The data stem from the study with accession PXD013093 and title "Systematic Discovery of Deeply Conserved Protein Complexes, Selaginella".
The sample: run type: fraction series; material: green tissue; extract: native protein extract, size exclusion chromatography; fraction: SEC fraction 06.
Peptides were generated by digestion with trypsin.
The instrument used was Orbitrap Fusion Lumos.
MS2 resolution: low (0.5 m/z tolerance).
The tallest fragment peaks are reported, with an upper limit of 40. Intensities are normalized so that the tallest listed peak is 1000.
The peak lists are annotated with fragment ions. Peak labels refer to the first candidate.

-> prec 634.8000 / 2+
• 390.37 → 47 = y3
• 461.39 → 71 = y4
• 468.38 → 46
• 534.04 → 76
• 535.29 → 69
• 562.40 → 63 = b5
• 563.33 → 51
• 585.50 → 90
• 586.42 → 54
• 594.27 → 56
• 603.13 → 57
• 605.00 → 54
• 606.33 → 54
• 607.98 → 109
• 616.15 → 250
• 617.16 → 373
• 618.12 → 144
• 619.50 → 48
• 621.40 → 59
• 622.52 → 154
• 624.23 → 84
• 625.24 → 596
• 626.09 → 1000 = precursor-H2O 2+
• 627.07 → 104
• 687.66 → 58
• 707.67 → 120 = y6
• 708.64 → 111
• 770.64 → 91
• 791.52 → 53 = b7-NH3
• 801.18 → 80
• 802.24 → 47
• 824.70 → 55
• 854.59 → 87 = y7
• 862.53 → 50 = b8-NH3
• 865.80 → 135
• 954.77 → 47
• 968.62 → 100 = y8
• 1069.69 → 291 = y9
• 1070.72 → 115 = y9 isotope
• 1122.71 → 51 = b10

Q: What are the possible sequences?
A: AQTNFM(ox)VAQDK
Probability correct: 99%

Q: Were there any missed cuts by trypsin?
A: No, none.